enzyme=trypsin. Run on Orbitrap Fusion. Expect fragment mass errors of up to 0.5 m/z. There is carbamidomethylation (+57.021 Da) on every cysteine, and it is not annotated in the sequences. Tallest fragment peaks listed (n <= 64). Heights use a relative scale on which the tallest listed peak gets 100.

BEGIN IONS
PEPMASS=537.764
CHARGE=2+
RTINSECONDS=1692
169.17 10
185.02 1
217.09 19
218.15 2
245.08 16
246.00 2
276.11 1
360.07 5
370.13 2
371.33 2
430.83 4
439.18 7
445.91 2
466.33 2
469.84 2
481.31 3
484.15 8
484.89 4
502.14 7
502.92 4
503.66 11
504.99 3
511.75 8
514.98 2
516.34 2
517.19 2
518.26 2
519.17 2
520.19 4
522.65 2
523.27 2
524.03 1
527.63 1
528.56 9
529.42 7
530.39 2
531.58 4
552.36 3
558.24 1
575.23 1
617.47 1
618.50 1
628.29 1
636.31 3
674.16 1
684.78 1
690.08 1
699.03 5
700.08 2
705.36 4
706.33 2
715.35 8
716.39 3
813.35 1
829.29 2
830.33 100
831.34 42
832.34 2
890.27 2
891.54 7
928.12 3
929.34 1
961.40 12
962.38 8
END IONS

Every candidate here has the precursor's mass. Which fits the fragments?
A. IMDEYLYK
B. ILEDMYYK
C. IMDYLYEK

C, sequence IMDYLYEK. Matched ions (b and y): 7 for A, 4 for B and 12 for C.

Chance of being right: 0.99
Fragment annotation: 217.09 is a2 | 245.08 is b2 | 360.07 is b3 | 439.18 is y3 | 481.31 is y7 2+ | 528.56 is p-H2O 2+ | 552.36 is y4 | 636.31 is b5 | 715.35 is y5 | 716.39 is y5 M+1 | 830.33 is y6 | 831.34 is y6 M+1 | 961.40 is y7 | 962.38 is y7 M+1